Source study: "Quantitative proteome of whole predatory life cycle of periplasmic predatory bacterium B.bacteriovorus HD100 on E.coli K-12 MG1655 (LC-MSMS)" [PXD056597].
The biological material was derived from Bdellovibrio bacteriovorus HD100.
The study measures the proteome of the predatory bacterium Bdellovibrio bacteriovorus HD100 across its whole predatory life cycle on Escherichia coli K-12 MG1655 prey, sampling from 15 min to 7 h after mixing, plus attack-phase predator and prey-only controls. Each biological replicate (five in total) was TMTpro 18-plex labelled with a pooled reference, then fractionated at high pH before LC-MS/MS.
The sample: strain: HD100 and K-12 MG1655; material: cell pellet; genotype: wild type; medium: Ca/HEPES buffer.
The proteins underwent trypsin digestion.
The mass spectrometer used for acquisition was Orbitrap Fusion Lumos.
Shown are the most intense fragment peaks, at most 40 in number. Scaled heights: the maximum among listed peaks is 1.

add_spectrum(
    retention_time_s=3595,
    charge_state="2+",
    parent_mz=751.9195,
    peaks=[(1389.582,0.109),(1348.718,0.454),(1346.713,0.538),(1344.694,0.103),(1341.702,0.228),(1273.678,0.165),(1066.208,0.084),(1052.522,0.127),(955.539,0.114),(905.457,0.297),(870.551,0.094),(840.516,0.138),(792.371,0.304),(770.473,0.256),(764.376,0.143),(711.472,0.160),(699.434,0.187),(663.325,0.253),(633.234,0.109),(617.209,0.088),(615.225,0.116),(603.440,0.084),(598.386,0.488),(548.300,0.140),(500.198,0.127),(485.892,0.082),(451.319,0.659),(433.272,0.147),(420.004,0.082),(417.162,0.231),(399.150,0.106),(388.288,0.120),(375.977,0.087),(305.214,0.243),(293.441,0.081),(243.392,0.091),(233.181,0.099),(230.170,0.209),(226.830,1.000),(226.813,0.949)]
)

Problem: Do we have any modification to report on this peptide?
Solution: Yes, the peptide carries a TMTpro tag on the N-terminus and a TMTpro tag on K7.

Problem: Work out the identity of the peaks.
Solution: 451.319 -> y1 +K[+304.2071], 598.386 -> y2 +F, 711.472 -> y3 +I, 840.516 -> y4 +E, 955.539 -> y5 +D, 433.272 -> b1 +[+304.2071]-Q, 548.300 -> b2 +D, 663.325 -> b3 +D, 792.371 -> b4 +E, 905.457 -> b5 +I, 1052.522 -> b6 +F, 764.376 -> a4, 305.214 -> tag ion

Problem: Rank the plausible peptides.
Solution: [+304.2071]-QDDEIFK[+304.2071]
Estimated confidence: very high

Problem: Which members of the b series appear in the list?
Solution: b1, b2, b3, b4, b5 and b6.

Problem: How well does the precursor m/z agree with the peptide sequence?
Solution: theoretical_mz=751.9210; error=-1.9 ppm.

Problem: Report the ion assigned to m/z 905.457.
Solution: The ion b5 accounts for m/z 905.457: the first 5 residues (QDDEI), charge 1+.

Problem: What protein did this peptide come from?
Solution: TPR-domain containing protein (Bd0847, Q6MPK5), residues 171 to 177.